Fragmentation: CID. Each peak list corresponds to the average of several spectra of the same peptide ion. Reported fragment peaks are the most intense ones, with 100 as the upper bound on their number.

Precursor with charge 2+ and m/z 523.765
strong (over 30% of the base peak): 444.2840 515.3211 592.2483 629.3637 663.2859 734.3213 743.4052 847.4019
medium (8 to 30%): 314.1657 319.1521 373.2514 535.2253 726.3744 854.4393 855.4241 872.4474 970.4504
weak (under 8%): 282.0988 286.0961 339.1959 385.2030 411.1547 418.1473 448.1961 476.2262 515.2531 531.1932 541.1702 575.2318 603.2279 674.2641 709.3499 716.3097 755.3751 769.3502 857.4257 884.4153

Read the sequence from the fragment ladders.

A precursor at m/z 523.765 with charge 2+ means a neutral mass of 1045.515 Da.

y series read C-terminus first; origin at water plus a proton (19.018):
y? 373.2514: +354.2336 = a gap, left open
y? 444.2840: +71.0326 = A
y? 515.3211: +71.0371 = A
y? 629.3637: +114.0426 = N
y? 743.4052: +114.0415 = N
y? 872.4474: +129.0422 = E
Spacing between the final y ion and MH+: 174.08 = tentatively S + S

b series from the N-terminal end, starting value H+ (1.007):
b? 418.1473: +417.1400 = a gap, left open
b? 603.2279: +185.0806 = a gap that could be A + N, or G + Q
b? 674.2641: +71.0362 = A
From the last b ion up to MH+ less water: 354.25 = a gap, left open

From these steps alone: <gap 174.08>ENNAA<gap 354.2336>.

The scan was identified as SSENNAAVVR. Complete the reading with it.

174.08: SS, 174.064 by calculation
354.2336: VVR, 354.238 by calculation
The peptide's calculated mass is 1045.515 Da.

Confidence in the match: near certain, 99%
Peaks accounted for: y3 at 373.2514, y4 at 444.2840, y5 at 515.3211, y6 at 629.3637, y7 at 743.4052, y8 at 872.4474, b4 at 418.1473, b6 at 603.2279, b7 at 674.2641, y7-NH3 at 726.3744, y8-H2O at 854.4393, y8-NH3 at 855.4241, b3-H2O at 286.0961, a6 at 575.2318